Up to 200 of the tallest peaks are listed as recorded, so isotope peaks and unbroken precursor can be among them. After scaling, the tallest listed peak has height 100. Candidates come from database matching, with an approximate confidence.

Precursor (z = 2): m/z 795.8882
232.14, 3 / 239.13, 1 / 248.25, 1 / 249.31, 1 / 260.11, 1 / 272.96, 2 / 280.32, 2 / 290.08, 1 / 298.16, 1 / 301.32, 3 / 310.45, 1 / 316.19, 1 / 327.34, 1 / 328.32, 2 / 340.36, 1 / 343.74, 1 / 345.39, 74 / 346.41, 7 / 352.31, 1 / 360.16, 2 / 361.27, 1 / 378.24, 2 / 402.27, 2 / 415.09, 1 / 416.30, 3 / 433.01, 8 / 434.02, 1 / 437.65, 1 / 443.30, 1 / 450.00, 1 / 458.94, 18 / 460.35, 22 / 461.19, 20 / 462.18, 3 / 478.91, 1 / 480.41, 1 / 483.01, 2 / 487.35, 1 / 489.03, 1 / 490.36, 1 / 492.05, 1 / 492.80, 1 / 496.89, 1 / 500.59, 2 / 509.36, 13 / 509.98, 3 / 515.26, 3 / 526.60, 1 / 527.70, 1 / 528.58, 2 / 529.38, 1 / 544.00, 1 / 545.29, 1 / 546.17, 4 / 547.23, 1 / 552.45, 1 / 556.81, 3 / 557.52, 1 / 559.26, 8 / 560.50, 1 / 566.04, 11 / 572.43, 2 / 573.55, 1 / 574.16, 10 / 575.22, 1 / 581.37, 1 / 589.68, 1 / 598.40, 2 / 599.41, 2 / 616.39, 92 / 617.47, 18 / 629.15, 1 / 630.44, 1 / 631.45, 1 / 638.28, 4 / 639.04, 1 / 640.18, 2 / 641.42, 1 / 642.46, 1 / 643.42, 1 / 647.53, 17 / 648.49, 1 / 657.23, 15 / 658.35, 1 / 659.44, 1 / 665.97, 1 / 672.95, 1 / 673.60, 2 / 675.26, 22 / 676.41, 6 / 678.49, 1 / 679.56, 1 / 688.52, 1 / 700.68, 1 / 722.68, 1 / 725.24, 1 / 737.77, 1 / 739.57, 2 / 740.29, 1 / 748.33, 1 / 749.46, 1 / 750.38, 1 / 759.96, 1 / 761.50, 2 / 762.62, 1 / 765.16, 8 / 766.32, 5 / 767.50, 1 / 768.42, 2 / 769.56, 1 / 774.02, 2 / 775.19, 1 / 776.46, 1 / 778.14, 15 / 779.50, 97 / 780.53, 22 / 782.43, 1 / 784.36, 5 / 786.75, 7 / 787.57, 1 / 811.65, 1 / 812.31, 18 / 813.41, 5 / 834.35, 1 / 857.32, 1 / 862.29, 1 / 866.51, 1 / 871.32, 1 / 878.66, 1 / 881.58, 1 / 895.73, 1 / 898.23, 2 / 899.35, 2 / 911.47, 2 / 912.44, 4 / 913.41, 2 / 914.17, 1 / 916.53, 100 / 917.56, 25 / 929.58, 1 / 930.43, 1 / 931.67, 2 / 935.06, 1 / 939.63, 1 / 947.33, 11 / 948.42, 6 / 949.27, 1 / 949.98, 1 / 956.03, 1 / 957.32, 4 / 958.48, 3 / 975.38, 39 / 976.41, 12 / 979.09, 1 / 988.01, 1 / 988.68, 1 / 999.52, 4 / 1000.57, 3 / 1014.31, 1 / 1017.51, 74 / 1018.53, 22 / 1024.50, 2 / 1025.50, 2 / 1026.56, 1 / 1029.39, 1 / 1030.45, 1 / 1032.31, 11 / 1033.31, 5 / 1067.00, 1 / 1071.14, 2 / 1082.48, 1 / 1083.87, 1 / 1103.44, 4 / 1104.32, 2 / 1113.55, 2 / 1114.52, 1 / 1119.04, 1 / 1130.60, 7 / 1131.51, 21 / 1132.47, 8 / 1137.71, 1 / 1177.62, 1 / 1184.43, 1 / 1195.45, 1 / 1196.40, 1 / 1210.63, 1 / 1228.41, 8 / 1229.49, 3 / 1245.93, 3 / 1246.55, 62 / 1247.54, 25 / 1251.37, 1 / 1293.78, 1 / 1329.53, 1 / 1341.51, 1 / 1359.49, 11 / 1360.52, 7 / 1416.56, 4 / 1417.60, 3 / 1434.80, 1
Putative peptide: (-17.03)-QWYLTHYGVDIGR
Match confidence: 99%
Runners-up: none close
PTMs: cyclisation to pyroglutamate on the N-terminus; Elemental formula: C75H103N19O20; Calculated monoisotopic mass: 1589.7627 Da; Mass error: -0.5 ppm
Fragment annotation: 232.14 [y2] | 345.39 [y3] | 433.01 [a3] | 458.94 [y8++] | 460.35 [y4] | 509.36 [y9++] | 546.17 [a4] | 559.26 [y5] | 566.04 [y10++] | 574.16 [b4] | 575.22 [b4 13C] | 616.39 [y6] | 617.47 [y6 13C] | 647.53 [y11++] | 657.23 [b5-H2O] | 658.35 [b5-H2O 13C] | 675.26 [b5] | 676.41 [b5 13C] | 761.50 [y7-H2O] | 762.62 [y7-H2O 13C] | 779.50 [y7] | 780.53 [y7 13C] | 784.36 [a6] | 812.31 [b6] | 813.41 [b6 13C] | 899.35 [y8-NH3] | 916.53 [y8] | 917.56 [y8 13C] | 957.32 [b7-H2O] | 975.38 [b7] | 976.41 [b7 13C] | 999.52 [y9-H2O] | 1017.51 [y9] | 1018.53 [y9 13C] | 1032.31 [b8] | 1033.31 [b8 13C] | 1130.60 [y10] | 1131.51 [b9] | 1132.47 [b9 13C] | 1228.41 [b10-H2O] | 1246.55 [b10] | 1247.54 [b10 13C] | 1359.49 [b11] | 1360.52 [b11 13C] | 1416.56 [b12] | 1417.60 [b12 13C]

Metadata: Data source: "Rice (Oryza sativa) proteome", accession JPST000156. Sample source (organism): Oryza sativa. The sample: material: undifferentiated cultured cells; extract: tryptic digest. Peptides were produced with trypsin as the protease. Instrument = LTQ Orbitrap. Expect fragment mass errors of up to 0.5 m/z.